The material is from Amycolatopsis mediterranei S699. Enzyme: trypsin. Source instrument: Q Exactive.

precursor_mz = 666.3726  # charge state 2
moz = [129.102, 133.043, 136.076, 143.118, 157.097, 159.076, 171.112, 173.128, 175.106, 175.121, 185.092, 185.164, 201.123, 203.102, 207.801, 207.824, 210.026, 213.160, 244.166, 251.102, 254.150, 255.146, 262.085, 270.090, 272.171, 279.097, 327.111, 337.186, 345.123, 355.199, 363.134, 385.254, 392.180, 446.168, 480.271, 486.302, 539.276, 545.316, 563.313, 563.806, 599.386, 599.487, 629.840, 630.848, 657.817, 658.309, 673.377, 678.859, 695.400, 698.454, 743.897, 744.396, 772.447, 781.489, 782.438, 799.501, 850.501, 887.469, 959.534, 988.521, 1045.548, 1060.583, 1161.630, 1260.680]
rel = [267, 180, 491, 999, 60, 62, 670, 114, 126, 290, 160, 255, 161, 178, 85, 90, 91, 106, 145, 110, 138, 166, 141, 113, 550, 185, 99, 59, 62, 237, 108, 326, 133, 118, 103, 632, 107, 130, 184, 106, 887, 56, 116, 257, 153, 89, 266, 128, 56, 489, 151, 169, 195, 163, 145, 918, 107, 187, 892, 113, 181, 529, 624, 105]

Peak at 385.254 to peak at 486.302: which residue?
The gap amounts to 101.048; the matching residue is threonine (T) at residue mass 101.048.

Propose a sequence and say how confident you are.
- AVTTC(cam)TVLTLPR (prob. 99%)

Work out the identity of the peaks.
133.043 (imm C(cam)), 143.118 (a2), 171.112 (b2), 173.128 (internal-VT-CO), 175.106 (internal-TT-CO), 175.121 (y1), 185.092 (internal-TT-H2O), 185.164 (internal-VL-CO), 201.123 (internal-VT), 203.102 (internal-TT), 213.160 (internal-VL), 244.166 (a3), 254.150 (b3-H2O), 255.146 (y2-NH3), 262.085 (internal-TC(cam)), 272.171 (y2), 345.123 (internal-TTC(cam)-H2O), 355.199 (b4-H2O), 363.134 (internal-TTC(cam)), 385.254 (y3), 480.271 (y8(2+)), 486.302 (y4), 599.386 (y5), 630.848 (y11(2+)), 698.454 (y6), 781.489 (y7-H2O), 799.501 (y7), 959.534 (y8), 1161.630 (y10), 1260.680 (y11)

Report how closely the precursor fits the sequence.
Error in ppm: +2.1 (calculated m/z 666.3712).

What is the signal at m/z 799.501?
Peak at m/z 799.501, assigned y7: the last 7 residues (TVLTLPR), charge 1+.

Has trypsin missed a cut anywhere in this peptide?
There are none.

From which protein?
CRP/FNR family transcriptional regulator (RAM_07715, A0A9R0U704), residues 200 to 211; it is shared, with other genes numbering 1.